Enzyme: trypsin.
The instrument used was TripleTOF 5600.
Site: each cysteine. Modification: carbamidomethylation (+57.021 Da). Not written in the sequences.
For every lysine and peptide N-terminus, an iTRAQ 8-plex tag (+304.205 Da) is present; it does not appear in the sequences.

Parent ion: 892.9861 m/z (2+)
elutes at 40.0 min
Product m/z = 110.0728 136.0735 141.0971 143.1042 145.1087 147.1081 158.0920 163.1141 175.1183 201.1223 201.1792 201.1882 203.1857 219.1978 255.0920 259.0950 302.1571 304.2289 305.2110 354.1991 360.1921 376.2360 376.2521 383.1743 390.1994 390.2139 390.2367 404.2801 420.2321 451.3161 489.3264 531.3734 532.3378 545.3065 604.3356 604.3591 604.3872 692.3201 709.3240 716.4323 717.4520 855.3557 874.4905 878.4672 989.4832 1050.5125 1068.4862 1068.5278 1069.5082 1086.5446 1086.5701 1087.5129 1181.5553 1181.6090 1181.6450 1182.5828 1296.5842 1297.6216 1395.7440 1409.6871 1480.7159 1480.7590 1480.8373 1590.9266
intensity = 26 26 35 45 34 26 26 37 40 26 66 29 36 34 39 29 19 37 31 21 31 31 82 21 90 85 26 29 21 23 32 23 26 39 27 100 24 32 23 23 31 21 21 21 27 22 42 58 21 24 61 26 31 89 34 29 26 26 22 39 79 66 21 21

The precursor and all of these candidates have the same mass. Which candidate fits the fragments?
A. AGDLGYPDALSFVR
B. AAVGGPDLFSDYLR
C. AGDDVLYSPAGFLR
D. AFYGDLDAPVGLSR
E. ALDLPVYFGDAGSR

E = ALDLPVYFGDAGSR. b and y ions with a match: 3 for A, 4 for B, 3 for C, 4 for D and 11 for E.

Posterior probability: 99%
Annotated peaks: 136.07: imm Y; 158.09: y1-NH3; 175.12: y1; 305.21: intact tag; 360.19: internal-PVY; 376.25: b1; 390.21: y4; 489.33: b2; 604.36: b3; 709.32: y7; 717.45: b4; 855.36: y8-NH3; 1050.51: y10-H2O; 1068.53: y10; 1181.61: y11; 1395.74: b10; 1409.69: y13